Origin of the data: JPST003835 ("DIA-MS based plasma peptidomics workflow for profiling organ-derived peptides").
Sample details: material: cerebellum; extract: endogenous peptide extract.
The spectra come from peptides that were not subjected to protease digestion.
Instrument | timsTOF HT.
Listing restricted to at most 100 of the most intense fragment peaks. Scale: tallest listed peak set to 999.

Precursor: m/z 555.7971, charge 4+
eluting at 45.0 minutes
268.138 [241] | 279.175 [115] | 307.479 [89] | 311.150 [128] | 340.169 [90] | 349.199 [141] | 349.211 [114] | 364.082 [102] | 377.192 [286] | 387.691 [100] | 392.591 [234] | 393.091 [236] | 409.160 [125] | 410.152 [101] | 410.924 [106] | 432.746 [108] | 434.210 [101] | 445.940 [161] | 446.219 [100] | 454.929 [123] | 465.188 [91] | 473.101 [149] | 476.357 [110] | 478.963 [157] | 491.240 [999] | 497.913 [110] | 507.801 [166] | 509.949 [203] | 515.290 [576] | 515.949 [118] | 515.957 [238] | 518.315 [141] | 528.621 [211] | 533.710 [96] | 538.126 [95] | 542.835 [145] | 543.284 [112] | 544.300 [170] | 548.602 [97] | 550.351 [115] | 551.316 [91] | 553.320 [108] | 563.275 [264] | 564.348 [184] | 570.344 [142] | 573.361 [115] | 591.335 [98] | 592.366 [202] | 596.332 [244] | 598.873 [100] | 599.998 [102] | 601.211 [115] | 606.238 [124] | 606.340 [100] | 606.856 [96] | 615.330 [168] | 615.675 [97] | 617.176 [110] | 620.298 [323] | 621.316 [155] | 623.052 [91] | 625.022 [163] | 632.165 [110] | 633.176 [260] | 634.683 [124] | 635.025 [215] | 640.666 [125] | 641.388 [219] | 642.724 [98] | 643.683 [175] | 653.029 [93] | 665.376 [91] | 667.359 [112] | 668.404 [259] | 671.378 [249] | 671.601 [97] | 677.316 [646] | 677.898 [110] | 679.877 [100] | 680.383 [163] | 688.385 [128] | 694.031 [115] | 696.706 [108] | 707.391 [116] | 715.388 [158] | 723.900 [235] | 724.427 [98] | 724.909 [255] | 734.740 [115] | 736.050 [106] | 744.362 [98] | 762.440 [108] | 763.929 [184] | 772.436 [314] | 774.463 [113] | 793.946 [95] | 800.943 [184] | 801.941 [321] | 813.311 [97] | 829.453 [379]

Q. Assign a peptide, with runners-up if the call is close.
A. RGYWGGPAFLRKLFHLGMN (0.99)

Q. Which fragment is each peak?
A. a3 = 349.199, b3 = 377.192, b7++ = 387.691, y4 = 434.210, y13+++ = 515.290, b4 = 563.275, b15+++ = 596.332, y10-NH3++ = 606.340, y16+++ = 615.330, b5 = 620.298, b17+++ = 653.029, b6 = 677.316, y11-NH3++ = 679.877, y11-NH3++ 13C = 680.383, y11++ = 688.385, b18+++ = 696.706, y12-NH3++ = 715.388, y12++ = 723.900, y13-NH3++ = 763.929, y13++ = 772.436, y14++ = 800.943, y15++ = 829.453

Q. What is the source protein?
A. Sulfide:quinone oxidoreductase, mitochondrial (Sqor, Q9R112), residues 432 to 450.